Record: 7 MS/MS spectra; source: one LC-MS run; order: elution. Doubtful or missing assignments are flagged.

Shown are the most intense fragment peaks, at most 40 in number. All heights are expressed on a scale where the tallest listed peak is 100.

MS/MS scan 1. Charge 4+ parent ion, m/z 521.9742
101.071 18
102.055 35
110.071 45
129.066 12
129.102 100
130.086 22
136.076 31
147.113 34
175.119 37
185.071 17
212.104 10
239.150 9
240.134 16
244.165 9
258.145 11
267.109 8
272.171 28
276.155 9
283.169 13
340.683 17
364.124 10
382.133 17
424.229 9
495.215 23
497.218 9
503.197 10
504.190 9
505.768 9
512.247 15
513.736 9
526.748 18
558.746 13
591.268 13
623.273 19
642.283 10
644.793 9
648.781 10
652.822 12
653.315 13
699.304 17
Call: HEDLQTDESSM[+15.9949]DDRHPR at M+1
Match confidence: 0.98
Lower-ranked matches: n/a
Elemental formula: C81H126N28O35S
Species: Homo sapiens
Measured neutral mass: 2083.868 Da (M+1 peak)
Fragment ions:
y(1) 175.119
y(2) 272.171
y(4)^2 283.169
y(5)^2 340.683
y(9)^2 558.746
b(2) 267.109
b(3) 382.133
b(4) 495.215
b(5) 623.273
y(9)-CH4SO^2 526.748
b(3)-H2O 364.124
immonium Q 101.071
immonium E 102.055
immonium H 110.071

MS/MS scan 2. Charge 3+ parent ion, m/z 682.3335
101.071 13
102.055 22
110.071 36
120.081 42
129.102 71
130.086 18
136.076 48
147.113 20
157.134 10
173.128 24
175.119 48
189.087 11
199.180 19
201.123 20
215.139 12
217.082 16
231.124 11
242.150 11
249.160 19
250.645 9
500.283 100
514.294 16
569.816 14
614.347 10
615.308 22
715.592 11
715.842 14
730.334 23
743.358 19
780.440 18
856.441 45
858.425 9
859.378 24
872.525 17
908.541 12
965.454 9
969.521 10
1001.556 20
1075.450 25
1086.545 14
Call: VKAEDEALLSEEDDPIDR at M+1
Match confidence: 0.90
Lower-ranked matches: n/a
Elemental formula: C85H138N22O36
Species: Homo sapiens
Measured neutral mass: 2043.979 Da (M+1 peak)
Fragment ions:
y(1) 175.119
y(4) 500.283
y(4)^2 250.645
y(5) 615.308
y(6) 730.334
y(7) 859.378
y(9) 1075.450
b(7) 743.358
b(8) 856.441
b(9) 969.521
immonium E 102.055

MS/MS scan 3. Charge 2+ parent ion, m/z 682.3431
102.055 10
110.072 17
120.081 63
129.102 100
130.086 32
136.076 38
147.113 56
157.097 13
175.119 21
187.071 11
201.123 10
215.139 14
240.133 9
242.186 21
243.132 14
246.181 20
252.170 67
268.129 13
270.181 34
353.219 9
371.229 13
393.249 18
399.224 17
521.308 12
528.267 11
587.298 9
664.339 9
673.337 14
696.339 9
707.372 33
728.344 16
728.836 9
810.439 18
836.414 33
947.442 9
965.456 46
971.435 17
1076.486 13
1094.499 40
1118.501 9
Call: [+27.9949]-KLEEEGEQFVK
Match confidence: 0.90
Lower-ranked matches: n/a
Elemental formula: C60H94N14O22
Species: Homo sapiens
Measured neutral mass: 1362.672 Da
Fragment ions:
y(1) 147.113
y(2) 246.181
y(3) 393.249
y(4) 521.308
y(6) 707.372
y(7) 836.414
y(8) 965.456
y(9) 1094.499
b(1) 157.097
b(2) 270.181
b(3) 399.224
b(4) 528.267
b(8) 971.435
b(9) 1118.501
y(1)-NH3 130.086
y(8)-H2O 947.442
y(9)-H2O 1076.486
b(2)-H2O 252.170
a(1) 129.102
a(2) 242.186
a(3) 371.229
p-H2O^2 673.337
internal EG 187.071
internal LE-CO 215.139
internal LE 243.132
immonium E 102.055
immonium F 120.081

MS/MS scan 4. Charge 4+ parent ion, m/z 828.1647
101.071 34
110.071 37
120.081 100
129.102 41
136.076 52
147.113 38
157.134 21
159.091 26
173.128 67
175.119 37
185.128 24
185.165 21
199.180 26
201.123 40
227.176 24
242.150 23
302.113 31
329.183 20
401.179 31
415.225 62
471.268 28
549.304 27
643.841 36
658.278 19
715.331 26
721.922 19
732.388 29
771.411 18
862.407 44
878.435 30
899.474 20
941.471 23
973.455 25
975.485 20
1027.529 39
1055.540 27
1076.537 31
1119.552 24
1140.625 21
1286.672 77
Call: QESYLGPTLFLLGGNSQFVHPSHHPEIM[+15.9949]R at M+2
Match confidence: 0.35
Lower-ranked matches: other (confidence 0.65)
Measured neutral mass: 3308.630 Da (M+2 peak)
Fragment ions:
y(1) 175.119
y(9) 1119.552
y(17)^2 973.455
y(9)-CH4SO 1055.540
a(1) 101.071
immonium H 110.071
immonium F 120.081
immonium Y 136.076

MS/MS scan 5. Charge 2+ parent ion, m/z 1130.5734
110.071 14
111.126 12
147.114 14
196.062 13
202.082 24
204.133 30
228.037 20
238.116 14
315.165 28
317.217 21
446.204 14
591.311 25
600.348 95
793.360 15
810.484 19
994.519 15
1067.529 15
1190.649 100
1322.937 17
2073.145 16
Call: SNLMM[+15.9949]SLFEPGPEPLPWLGK at M+1
Match confidence: 0.90
Lower-ranked matches: SNLM[+15.9949]MSLFEPGPEPLPWLGK at M+1 (confidence 0.05)
Same sequence; the site is what is uncertain.
Elemental formula: C104H159N23O29S2
Species: Homo sapiens
Measured neutral mass: 2259.132 Da (M+1 peak)
Fragment ions, taking the likeliest candidate:
y(1) 147.114
y(2) 204.133
y(3) 317.217
y(5) 600.348
y(7) 810.484
y(11) 1190.649
b(2) 202.082
b(3) 315.165
b(4) 446.204
b(7) 793.360
internal PGPEPL 591.311

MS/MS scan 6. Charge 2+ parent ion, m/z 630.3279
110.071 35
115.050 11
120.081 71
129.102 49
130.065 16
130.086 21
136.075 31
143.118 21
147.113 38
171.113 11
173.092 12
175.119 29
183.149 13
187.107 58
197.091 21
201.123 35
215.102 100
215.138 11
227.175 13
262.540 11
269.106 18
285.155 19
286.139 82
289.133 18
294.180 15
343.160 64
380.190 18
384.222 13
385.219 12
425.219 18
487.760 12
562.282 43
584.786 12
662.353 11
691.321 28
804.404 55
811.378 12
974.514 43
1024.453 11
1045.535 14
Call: [+27.9949]-SVAGILEHMFK
Match confidence: 0.90
Lower-ranked matches: n/a
Elemental formula: C57H90N14O16S
Species: Homo sapiens
Measured neutral mass: 1258.641 Da
Fragment ions:
y(1) 147.113
y(2) 294.180
y(3) 425.219
y(4) 562.282
y(5) 691.321
y(6) 804.404
y(8) 974.514
y(8)^2 487.760
y(9) 1045.535
b(2) 215.102
b(3) 286.139
b(4) 343.160
y(1)-H2O 129.102
y(1)-NH3 130.086
b(2)-H2O 197.091
a(2) 187.107
internal VA-CO 143.118
internal VA 171.113
internal IL 227.175
internal HM 269.106
internal LEH 380.190
immonium H 110.071
immonium F 120.081

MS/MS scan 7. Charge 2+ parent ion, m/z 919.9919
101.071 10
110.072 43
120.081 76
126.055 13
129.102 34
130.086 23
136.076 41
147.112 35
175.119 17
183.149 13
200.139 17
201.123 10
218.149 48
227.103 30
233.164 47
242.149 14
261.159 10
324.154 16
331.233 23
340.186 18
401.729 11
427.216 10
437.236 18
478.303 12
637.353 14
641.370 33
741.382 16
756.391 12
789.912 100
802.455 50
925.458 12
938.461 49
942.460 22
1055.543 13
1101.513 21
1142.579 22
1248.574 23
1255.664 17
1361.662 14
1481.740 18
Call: FIPPELSIWDYFIAK
Match confidence: 0.99
Lower-ranked matches: n/a
Elemental formula: C93H131N17O22
Species: Homo sapiens
Measured neutral mass: 1837.969 Da
Fragment ions:
y(1) 147.112
y(2) 218.149
y(3) 331.233
y(4) 478.303
y(5) 641.370
y(6) 756.391
y(7) 942.460
y(8) 1055.543
y(9) 1142.579
y(10) 1255.664
y(12) 1481.740
y(12)^2 741.382
y(13)^2 789.912
b(2) 261.159
b(11) 1361.662
y(1)-H2O 129.102
y(1)-NH3 130.086
y(2)-H2O 200.139
y(2)-NH3 201.123
y(7)-NH3 925.458
a(2) 233.164
internal PE 227.103
internal PPE 324.154
internal PEL 340.186
internal PELS 427.216
internal IPPE 437.236
internal PPELSI 637.353
immonium F 120.081
immonium Y 136.076

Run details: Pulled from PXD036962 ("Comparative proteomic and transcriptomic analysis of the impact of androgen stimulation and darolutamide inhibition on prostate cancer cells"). Derived from Homo sapiens. Conditions of this sample: strain: VCaP; material: prostate cancer cell line. For digestion, trypsin was used. The measurements used Q Exactive Plus as the mass spectrometer and HCD for fragmentation.